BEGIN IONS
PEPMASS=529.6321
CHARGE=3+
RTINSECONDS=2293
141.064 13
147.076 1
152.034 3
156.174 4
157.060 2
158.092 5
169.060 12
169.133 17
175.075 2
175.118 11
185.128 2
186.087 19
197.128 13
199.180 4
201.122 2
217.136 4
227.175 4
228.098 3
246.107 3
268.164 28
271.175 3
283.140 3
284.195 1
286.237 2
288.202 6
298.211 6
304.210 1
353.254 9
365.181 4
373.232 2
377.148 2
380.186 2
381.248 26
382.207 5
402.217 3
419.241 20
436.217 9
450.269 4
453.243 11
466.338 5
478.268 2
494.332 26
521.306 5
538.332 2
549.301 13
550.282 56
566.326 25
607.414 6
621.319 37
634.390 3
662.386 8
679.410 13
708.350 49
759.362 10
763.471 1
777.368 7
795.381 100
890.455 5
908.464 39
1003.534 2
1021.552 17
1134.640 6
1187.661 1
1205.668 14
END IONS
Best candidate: ANPVALLLSSAMMLR [99%]
Modifications: none; Elemental formula: C69H123N19O19S2; Calculated mass: 1585.8684 Da; Error: +3.8 ppm; Explained intensity: 89%; Bond coverage: 13 of 14; Neutral mass: 1585.874 Da
Peak annotations:
y1	175.12
y2	288.20
y3	419.24
y4	550.28
y5	621.32
y6	708.35
y7	795.38
y8	908.46
y9	1021.55
y10	1134.64
y11	1205.67
b2	186.09
b3	283.14
b4	382.21
b5	453.24
b6	566.33
b7	679.41
y2-NH3	271.18
y3-NH3	402.22
y7-H2O	777.37
y8-H2O	890.46
y9-H2O	1003.53
y11-H2O	1187.66
b2-NH3	169.06
b4-NH3	365.18
b5-NH3	436.22
b6-NH3	549.30
b7-NH3	662.39
a2	158.09
a6	538.33
int PV-CO	169.13
int AL	185.13
int PV	197.13
int LL-CO	199.18
int LS	201.12
int LL	227.18
int SSA-H2O	228.10
int SSA	246.11
int PVA	268.16
int VAL	284.20
int ALL	298.21
int SSAM	377.15
int PVAL	381.25
int PVALL	494.33
int PVALLL	607.41

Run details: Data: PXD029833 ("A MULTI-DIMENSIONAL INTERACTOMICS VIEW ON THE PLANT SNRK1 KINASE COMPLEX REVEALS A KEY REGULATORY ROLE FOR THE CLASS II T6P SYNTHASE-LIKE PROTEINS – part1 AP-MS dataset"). This one is from Arabidopsis thaliana. The sample was digested using trypsin.